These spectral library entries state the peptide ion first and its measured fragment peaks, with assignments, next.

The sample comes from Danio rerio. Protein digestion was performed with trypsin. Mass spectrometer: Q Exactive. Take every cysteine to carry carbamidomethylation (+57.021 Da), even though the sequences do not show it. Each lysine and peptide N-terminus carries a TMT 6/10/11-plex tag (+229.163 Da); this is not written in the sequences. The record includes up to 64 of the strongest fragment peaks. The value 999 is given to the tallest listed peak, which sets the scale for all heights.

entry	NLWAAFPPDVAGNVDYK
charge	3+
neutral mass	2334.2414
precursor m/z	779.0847
104.385; 38 | 120.081; 418 immonium F | 169.097; 58 | 172.072; 40 int. GN | 175.156; 43 | 213.087; 250 int. PD | 230.170; 480 tag ion | 297.156; 128
310.140; 518 int. PPD | 344.214; 298 b1 | 376.276; 307 y1 | 381.214; 194 | 409.209; 154 int. PPDV | 429.304; 145 a2 | 438.433; 42 | 457.297; 408 b2
480.244; 135 int. PPDVA | 523.344; 273 | 539.340; 541 y2 | 544.331; 185 | 615.386; 50 a3 | 643.376; 431 b3 | 654.368; 401 y3 | 692.385; 55
714.415; 825 b4 | 742.464; 140 | 753.436; 134 y4 | 785.451; 999 b5 | 811.487; 48 | 881.528; 152 | 904.524; 190 a6 | 924.498; 188 y6
932.518; 324 b6 | 962.034; 52 | 995.540; 79 y7 | 1047.572; 192 | 1264.440; 54 | 2006.958; 53
END
Match confidence: 0.99

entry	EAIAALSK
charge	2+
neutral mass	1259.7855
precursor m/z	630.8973
102.056; 69 immonium E | 110.072; 156 | 112.087; 55 | 120.081; 77 | 140.389; 37 | 173.150; 76 | 175.119; 149 | 175.156; 80
183.113; 49 | 188.160; 47 | 228.135; 52 | 230.170; 999 tag ion | 267.277; 41 | 317.202; 52 | 343.255; 72 | 357.835; 43
359.213; 143 b1 | 376.275; 300 y1 | 418.250; 146 | 430.251; 219 b2 | 517.319; 66 | 543.335; 80 b3 | 545.315; 48 | 546.298; 61
586.340; 59 | 604.352; 218 | 614.372; 47 b4 | 685.407; 61 b5 | 724.878; 56 | 929.622; 49 | 1103.664; 143 | 1106.672; 73
END
Match confidence: 0.99

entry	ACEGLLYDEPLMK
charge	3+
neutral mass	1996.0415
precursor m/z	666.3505
102.056; 53 immonium E | 110.072; 48 | 119.049; 50 | 136.076; 708 immonium Y | 183.150; 222 | 230.170; 557 tag ion | 230.181; 48 | 245.077; 60 int. DE
279.098; 57 int. YD | 301.208; 78 b1 | 376.276; 561 y1 | 507.317; 581 y2 | 533.369; 56 | 562.284; 65 a3 | 590.282; 220 b3 | 619.314; 57
620.399; 271 y3 | 647.302; 910 b4 | 717.453; 540 y4 | 732.391; 563 a5 | 760.385; 999 b5 | 873.470; 418 b6 | 1151.564; 169 b8
END
Match confidence: 0.99